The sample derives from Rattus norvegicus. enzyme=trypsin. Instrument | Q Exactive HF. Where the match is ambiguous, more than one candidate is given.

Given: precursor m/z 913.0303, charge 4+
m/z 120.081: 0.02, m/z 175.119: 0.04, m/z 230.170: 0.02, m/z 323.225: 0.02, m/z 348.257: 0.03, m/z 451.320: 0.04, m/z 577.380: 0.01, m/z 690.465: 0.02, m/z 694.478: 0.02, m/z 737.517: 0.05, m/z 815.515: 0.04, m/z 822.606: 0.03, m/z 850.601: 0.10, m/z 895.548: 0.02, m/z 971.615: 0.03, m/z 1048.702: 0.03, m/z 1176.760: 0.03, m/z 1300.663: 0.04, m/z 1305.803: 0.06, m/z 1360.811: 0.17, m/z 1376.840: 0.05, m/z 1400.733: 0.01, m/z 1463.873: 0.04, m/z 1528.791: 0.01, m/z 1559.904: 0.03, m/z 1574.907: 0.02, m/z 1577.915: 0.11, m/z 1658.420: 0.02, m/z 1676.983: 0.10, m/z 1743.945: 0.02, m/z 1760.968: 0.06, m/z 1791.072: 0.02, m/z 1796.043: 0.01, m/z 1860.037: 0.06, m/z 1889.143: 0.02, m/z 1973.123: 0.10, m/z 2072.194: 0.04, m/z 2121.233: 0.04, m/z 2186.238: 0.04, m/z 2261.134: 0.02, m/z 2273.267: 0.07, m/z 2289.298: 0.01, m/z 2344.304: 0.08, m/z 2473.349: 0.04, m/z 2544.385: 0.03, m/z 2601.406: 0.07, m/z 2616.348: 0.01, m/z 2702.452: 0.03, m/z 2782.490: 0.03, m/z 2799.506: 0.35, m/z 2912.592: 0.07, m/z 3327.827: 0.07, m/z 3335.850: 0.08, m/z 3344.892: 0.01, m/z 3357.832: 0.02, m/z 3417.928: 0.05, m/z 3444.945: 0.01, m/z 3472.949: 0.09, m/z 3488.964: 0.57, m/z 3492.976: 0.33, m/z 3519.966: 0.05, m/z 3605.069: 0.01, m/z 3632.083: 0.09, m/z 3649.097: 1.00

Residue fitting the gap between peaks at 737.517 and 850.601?
Difference 113.084, in line with leucine or isoleucine (L/I) (residue mass 113.084).

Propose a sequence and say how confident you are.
{"(+304.21)-K(+304.21)IPTGAEASNVLVGEVDFLERPIIAFVR": 0.99}

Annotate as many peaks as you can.
120.081  immonium F
175.119  y1
737.517  b1
815.515  y7
822.606  a2
850.601  b2
971.615  y8
1048.702  b4
1176.760  b6
1305.803  b7
1360.811  y11
1376.840  b8
1463.873  b9
1559.904  b10-H2O
1574.907  y13
1577.915  b10
1676.983  b11
1743.945  y15-NH3
1760.968  y15
1860.037  y16
1889.143  b13
1973.123  y17
2072.194  y18
2186.238  y19
2273.267  y20
2289.298  b17
2344.304  y21
2473.349  y22
2544.385  y23
2601.406  y24
2702.452  y25
2782.490  y26-NH3
2799.506  y26
2912.592  y27
3649.097  parent